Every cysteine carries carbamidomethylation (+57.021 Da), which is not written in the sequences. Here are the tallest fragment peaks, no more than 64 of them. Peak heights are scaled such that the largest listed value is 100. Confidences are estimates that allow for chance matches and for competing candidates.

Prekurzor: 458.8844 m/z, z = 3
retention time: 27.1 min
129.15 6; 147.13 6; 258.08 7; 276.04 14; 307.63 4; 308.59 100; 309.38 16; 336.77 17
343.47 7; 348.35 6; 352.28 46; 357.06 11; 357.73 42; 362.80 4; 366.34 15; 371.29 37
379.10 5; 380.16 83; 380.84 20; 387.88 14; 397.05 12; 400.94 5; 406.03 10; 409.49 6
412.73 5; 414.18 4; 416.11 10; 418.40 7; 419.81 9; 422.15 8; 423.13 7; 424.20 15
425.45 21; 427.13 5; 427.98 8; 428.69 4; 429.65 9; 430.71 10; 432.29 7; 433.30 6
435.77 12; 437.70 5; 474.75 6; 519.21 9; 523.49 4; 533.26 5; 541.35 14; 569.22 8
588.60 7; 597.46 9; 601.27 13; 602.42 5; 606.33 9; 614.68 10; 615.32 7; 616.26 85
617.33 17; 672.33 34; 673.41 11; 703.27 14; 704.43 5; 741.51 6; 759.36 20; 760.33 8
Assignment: KLDEDASPNEEK
Certainty: 99%
Modified residues: none; Elemental formula: C56H91N15O25; Error: +0.2 ppm; Share of listed intensity explained: 62%; Bond coverage: 7 of 11; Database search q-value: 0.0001; Protein: Kinesin light chain 2 (KLC2, Q9H0B6); Location: 145-156; Protein's organism: Homo sapiens
Peak assignments: y1 (147.13); y2-H2O (258.08); y2 (276.04); y5^2 (308.59); b6^2 (336.77); y6^2 (352.28); b3 (357.06); b7-H2O^2 (371.29); b7^2 (380.16); y7^2 (387.88); b8-H2O^2 (419.81); b8^2 (428.69); y4 (519.21); b10-H2O^2 (541.35); b5 (601.27); b5 iso1 (602.42); b11^2 or y11-H2O^2 (614.68); y5 (616.26); y5 iso1 (617.33); b6 (672.33); b6 iso1 (673.41); y6 (703.27); y6 iso1 (704.43); b7 (759.36); b7 iso1 (760.33)

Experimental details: The sample material stems from Homo sapiens. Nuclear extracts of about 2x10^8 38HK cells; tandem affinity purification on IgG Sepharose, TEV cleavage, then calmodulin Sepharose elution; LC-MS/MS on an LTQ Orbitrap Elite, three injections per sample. Recorded for this sample: strain: 38HK (HPV38 E6/E7-transformed keratinocytes); material: nuclear protein extract; extract: tandem affinity purification (IgG then calmodulin). Digested with trypsin. Acquisition details: instrument LTQ Orbitrap Elite, fragmentation CID. The fragment scans are low resolution (about ±0.5 m/z).